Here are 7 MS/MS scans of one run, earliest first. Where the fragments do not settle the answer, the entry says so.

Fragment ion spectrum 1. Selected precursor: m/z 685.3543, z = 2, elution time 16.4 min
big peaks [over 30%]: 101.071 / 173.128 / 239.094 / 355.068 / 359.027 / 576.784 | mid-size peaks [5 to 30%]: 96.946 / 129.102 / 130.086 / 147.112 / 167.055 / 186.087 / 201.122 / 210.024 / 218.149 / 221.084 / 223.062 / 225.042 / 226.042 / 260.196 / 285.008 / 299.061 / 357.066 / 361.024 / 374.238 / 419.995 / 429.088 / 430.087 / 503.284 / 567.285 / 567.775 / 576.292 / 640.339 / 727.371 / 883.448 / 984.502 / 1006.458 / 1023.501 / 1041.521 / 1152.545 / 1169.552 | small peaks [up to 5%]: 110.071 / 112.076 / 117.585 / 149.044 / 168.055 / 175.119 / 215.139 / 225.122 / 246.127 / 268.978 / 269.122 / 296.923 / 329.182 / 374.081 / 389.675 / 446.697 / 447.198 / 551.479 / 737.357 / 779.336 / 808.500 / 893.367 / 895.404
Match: SLQGTK[Formyl]SHENLK (confidence 85%)
Modifications: formylation on K6; Bonds covered: 9 of 11; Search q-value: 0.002; Protein: Rubrerythrin (rbr, A0A0K2GJA4); Position in protein: 4-15; Taxon: Nitrospira moscoviensis; Order taken from the database: S1-L2, T5-K6
Interpreted peaks: y1 at 147.112; y2 at 260.196; y3 at 374.238; y4 at 503.284; y5 at 640.339; y6 at 727.371; y8 at 984.502; y9 at 1041.521; b2 at 201.122; b3 at 329.182; y1-H2O at 129.102; y1-NH3 at 130.086; y10-H2O(2+) at 576.292; y10-NH3(2+) at 576.784; a2 at 173.128; Imm-Q at 101.071; Imm-H at 110.071

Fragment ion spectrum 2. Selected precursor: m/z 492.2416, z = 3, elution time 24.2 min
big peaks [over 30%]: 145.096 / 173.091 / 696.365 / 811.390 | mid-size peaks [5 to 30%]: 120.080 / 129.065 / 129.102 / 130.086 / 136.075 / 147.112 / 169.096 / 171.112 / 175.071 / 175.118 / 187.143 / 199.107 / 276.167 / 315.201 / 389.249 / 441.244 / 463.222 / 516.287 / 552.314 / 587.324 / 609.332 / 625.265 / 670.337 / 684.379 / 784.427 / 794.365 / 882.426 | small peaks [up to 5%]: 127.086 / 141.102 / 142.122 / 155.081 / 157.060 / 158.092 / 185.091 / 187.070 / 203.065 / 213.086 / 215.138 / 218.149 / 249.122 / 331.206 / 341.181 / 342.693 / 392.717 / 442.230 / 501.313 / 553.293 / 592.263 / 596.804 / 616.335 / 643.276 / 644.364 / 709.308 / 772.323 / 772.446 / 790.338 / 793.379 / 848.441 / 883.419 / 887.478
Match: EQNRDFPAGQVGR as its M+1 isotope (confidence 80%)
Interpreted peaks: y1 at 175.118; y3 at 331.206; y5 at 516.287; y6 at 587.324; y7 at 684.379; y7(2+) at 342.693; b5 at 643.276; b6 at 790.338; y1-NH3 at 158.092; b5-H2O at 625.265; b6-H2O at 772.323; Imm-F at 120.080

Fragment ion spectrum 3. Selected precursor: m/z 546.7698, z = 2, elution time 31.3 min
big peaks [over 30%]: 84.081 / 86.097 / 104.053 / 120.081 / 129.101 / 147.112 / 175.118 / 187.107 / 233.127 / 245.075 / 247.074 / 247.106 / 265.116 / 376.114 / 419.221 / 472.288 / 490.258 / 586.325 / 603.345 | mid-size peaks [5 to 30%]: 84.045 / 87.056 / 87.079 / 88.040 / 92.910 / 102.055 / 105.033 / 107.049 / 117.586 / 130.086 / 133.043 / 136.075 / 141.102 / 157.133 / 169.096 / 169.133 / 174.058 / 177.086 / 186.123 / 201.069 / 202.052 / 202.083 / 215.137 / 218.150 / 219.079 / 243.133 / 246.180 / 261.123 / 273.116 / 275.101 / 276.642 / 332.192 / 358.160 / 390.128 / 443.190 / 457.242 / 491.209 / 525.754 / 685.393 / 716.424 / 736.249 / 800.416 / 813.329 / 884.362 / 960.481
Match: MDELLASNAK as its M+1 isotope (confidence 90%)
Modifications: none; Bonds covered: 9 of 9; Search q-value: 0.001; Protein: VWFA domain-containing protein (NITMOv2_4068, A0A0K2GIM2); Position in protein: 580-589; Taxon: Nitrospira moscoviensis; Order taken from the database: none
Interpreted peaks: y1 at 147.112; y2 at 218.150; y3 at 332.192; y4 at 419.221; y5 at 490.258; y6 at 603.345; y7 at 716.424; y9 at 960.481; b2 at 247.074; b3 at 376.114; y1-H2O at 129.101; y1-NH3 at 130.086; y6-NH3 at 586.325; a2 at 219.079; internal SN at 202.083; internal EL-CO at 215.137; internal EL at 243.133; internal DE at 245.075; internal ASN at 273.116; internal DEL at 358.160; Imm-E-H2O at 84.045; Imm-K-NH3 at 84.081; Imm-L/I at 86.097; Imm-N at 87.056; Imm-D at 88.040; Imm-E at 102.055; Imm-M at 104.053

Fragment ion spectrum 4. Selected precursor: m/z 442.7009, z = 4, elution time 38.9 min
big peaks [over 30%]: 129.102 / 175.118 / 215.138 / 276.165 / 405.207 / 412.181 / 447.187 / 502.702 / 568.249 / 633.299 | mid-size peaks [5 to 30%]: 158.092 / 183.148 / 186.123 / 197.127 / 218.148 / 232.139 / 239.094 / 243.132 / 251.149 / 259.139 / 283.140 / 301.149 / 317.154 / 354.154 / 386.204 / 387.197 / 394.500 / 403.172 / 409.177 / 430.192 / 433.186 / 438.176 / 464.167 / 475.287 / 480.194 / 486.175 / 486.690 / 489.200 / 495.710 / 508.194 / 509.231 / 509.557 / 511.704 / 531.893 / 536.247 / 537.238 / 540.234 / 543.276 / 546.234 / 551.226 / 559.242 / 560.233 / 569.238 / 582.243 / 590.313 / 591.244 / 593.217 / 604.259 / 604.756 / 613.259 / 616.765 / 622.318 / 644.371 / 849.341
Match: IEGKDPLTGGEPMETR plus a calcium ion in place of two protons (+37.947 Da), site not determined (confidence 90%)
Interpreted peaks: y1 at 175.118; y2 at 276.165; y3 at 405.207; y4 at 536.247; y5 at 633.299; y5(2+) at 317.154; y9(2+) at 508.194; y11(2+) at 613.259; b2 at 243.132; b5 at 543.276; b11(2+) at 568.249; y1-NH3 at 158.092; y2-NH3 at 259.139; y3-H2O at 387.197; y11-H2O(2+) at 604.259; b6-H2O at 622.318; b11-H2O(2+) at 559.242; a2 at 215.138; internal GK at 186.123; internal GKD at 301.149; internal EGKD at 430.192; y11-H2O(2+)+i at 604.756

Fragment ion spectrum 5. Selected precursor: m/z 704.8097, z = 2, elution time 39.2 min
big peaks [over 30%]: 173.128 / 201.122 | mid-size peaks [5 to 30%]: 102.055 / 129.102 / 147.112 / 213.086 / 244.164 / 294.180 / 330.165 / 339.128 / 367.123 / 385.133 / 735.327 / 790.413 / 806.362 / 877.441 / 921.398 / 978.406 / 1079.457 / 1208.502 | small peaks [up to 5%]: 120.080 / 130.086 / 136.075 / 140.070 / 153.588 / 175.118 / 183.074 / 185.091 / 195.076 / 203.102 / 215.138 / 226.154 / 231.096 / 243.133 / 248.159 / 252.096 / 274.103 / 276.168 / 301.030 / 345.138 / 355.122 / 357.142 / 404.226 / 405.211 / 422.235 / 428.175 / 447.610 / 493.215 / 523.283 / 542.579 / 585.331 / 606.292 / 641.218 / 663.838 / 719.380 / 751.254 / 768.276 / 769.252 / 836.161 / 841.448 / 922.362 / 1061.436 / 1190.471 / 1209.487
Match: SLETGDAN[Ammonia-loss]DTQFK (confidence 75%)
Interpreted peaks: y1 at 147.112; y2 at 294.180; y3 at 422.235; y4 at 523.283; y6 at 735.327; y7 at 806.362; y8 at 921.398; y9 at 978.406; y10 at 1079.457; y11 at 1208.502; b2 at 201.122; b3 at 330.165; y1-H2O at 129.102; y1-NH3 at 130.086; y2-H2O at 276.168; y3-H2O at 404.226; y3-NH3 at 405.211; a2 at 173.128; internal ET-CO at 203.102; internal ET-H2O at 213.086; internal LE-CO at 215.138; internal ET at 231.096; internal LE at 243.133; internal TGD at 274.103; internal DTQ at 345.138; internal AN[Ammonia-loss]DT at 385.133; Imm-E at 102.055; Imm-F at 120.080

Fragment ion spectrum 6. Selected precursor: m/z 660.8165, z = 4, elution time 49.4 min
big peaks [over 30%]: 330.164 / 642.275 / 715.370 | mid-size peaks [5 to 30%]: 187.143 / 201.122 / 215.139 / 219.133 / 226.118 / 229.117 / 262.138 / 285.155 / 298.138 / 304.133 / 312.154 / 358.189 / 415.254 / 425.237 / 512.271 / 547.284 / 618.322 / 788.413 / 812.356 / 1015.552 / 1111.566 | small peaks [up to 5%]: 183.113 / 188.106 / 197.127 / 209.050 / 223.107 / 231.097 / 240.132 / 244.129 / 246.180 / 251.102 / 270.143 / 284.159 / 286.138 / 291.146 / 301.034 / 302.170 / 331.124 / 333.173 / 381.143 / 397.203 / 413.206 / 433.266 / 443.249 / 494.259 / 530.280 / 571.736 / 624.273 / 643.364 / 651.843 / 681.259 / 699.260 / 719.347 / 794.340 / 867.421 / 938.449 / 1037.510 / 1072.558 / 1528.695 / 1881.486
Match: GSHSNESLSQDSTVVPAEVPAATAER as its M+1 isotope (confidence 90%)
Modifications: none; Bonds covered: 8 of 25; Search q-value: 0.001; Protein: Putative Tn7-like transposition protein C (NITMOv2_0118, A0A0K2G6J0); Position in protein: 461-486; Taxon: Nitrospira moscoviensis; Order taken from the database: G1-S7, S9-D11, S12-V15, P16-V19, A22-T23, A24-R26
Interpreted peaks: y3(2+) at 188.106; y5 at 547.284; y6 at 618.322; y7 at 715.370; y7(2+) at 358.189; y11 at 1111.566; b7 at 699.260; b8 at 812.356; b11(2+) at 571.736; b15 at 1528.695; b7-H2O at 681.259; b8-H2O at 794.340; internal AAT-H2O at 226.118; internal PAA at 240.132; internal AAT at 244.129; internal PAE at 298.138; internal ESL-H2O at 312.154; internal ESL at 330.164; internal SNE at 331.124; internal PAEVP at 494.259

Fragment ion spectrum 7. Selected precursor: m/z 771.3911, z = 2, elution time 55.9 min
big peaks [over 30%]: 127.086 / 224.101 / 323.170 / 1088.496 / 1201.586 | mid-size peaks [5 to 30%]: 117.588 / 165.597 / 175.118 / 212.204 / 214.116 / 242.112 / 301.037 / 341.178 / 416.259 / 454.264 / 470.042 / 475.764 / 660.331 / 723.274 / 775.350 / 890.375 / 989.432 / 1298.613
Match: [Carbamidomethyl]-PSVLVVDDEDQIR (confidence 70%)
Interpreted peaks: y1 at 175.118; y3 at 416.259; y5 at 660.331; y6 at 775.350; y7 at 890.375; y8 at 989.432; y9 at 1088.496; y10 at 1201.586; b2 at 242.112; b3 at 341.178; b4 at 454.264; b2-H2O at 224.101; b3-H2O at 323.170; a1 at 127.086; a2 at 214.116

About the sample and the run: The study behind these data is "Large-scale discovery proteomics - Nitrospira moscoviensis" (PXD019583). Material from Nitrospira moscoviensis was analysed. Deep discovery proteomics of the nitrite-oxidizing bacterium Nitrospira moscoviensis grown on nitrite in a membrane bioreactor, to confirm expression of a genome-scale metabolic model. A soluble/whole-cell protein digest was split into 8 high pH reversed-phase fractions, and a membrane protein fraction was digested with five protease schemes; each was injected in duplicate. Recorded for this sample: run type: fraction series; strain: M-1; genome: NZ_CP011801.1; material: cells; medium: NOB mineral salts medium with nitrite; setting: membrane bioreactor, steady state; extract: soluble protein fraction, high pH reversed-phase fractionated; fraction: high pH fraction 2. The enzyme used for digestion was trypsin. Spectrometer: Q Exactive.